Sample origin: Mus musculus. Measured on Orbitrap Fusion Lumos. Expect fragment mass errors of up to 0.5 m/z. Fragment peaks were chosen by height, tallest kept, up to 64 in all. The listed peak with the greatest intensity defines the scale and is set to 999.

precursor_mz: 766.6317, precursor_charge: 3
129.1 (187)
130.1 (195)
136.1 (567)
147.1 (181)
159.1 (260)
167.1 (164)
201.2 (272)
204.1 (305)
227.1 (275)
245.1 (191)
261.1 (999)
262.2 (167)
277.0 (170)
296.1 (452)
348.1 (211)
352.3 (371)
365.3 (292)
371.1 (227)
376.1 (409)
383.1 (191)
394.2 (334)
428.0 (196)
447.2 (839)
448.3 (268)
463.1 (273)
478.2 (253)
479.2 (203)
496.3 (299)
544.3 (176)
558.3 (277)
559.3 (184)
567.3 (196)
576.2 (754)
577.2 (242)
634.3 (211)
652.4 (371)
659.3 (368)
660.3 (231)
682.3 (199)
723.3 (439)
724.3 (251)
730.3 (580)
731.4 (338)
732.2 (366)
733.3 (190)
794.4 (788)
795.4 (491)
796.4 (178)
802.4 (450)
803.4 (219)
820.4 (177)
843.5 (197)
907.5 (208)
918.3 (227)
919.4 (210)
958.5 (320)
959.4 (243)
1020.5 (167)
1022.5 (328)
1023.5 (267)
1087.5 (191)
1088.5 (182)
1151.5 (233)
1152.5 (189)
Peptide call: S[+79.9663]PESLSS[+79.9663]PAMEDLAM[+15.9949]EWGGK [80%]; S[+79.9663]PESLS[+79.9663]SPAMEDLAM[+15.9949]EWGGK [15%]
These differ only in where the modification sits.
Fragment annotation (top candidate): y1-H2O+ 129.1 | y1-NH3+ 130.1 | y1+ 147.1 | immonium W 159.1 | b2-H3PO4+ 167.1 | y2+ 204.1 | y3+ 261.1 | b3-H3PO4+ 296.1 | b3-H2O+ 376.1 | b4-H3PO4+ 383.1 | b3+ 394.2 | y4+ 447.2 | y4+ isotope 448.3 | b4-H2O+ 463.1 | b5-H3PO4+ 496.3 | y5-H2O+ 558.3 | y10-H2O++ 567.3 | y5+ or y10++ 576.2 | y6+ 723.3 | y6+ isotope 724.3 | y7+ 794.4 | y7+ isotope 795.4 | y8+ 907.5 | b9-H3PO4+ 918.3 | y9+ 1022.5 | y9+ isotope 1023.5 | y10+ 1151.5 | y10+ isotope 1152.5